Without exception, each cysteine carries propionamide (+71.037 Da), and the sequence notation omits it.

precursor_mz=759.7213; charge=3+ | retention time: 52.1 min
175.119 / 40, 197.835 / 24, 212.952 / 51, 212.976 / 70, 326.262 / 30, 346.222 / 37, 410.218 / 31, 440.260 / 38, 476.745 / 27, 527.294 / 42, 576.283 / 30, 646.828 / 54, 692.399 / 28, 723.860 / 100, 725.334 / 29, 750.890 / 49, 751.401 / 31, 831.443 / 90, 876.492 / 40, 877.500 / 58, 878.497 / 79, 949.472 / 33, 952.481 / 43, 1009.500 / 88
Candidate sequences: {"HLLGPGQQPGPWGPEQASPPAR": 0.90}
Mods: none | Monoisotopic mass: 2276.1450 Da | Matched intensity: 49% | Bonds covered: 7 of 21 | Source protein: Tensin 2 (TNS2, A0AAA9RZF9) | Precursor neutral mass: 2276.142 Da
Interpreted peaks: 723.860 -> y14++; 831.443 -> b8; 1009.500 -> y10; 646.828 -> y12++; 952.481 -> y9; 527.294 -> y5; 175.119 -> y1; 440.260 -> y4; 346.222 -> b3-H2O; 476.745 -> y9++

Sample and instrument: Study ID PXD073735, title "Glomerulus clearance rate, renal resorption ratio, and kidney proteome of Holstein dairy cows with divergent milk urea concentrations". Sample source (organism): Bos taurus. Recorded for this sample: strain: German Holstein; material: kidney cortex and medulla; medium: total mixed ration, 15% crude protein. Cleaved with trypsin. The mass spectrometer was Q Exactive HF.